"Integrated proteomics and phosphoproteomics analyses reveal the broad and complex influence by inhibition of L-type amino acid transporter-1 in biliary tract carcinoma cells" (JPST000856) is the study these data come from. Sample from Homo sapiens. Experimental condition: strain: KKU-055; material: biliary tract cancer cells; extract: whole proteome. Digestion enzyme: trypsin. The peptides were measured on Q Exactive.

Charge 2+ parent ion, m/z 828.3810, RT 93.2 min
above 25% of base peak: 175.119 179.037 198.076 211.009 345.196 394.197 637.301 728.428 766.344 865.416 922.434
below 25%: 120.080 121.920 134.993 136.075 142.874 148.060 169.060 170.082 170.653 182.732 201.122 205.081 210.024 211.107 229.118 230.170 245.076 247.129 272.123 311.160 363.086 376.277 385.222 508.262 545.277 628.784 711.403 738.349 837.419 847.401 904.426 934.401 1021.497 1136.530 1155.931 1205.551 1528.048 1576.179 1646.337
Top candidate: (+229.16)-DYEEVGVDSVEGE
Chance of being right: 0.99
PTMs: a TMT 6/10/11-plex tag on the N-terminus | Chemical formula: C67[13C]4H107N14[15N]O30 | Theoretical neutral mass: 1654.7413 Da | Error: +3.7 ppm | Bond coverage: 10 of 12 | Cleavage: one end was not made by the enzyme
Matched peaks:
mz,ion
136.075,Y immonium
148.060,y1+
205.081,y2+
230.170,whole tag
272.123,internal GVD
345.196,b1+
508.262,b2+
637.301,b3+
738.349,a4+
766.344,b4+
837.419,a5+
847.401,b5-H2O+
865.416,b5+
904.426,b6-H2O+
922.434,b6+
1021.497,b7+
1136.530,b8+
1205.551,b9-H2O+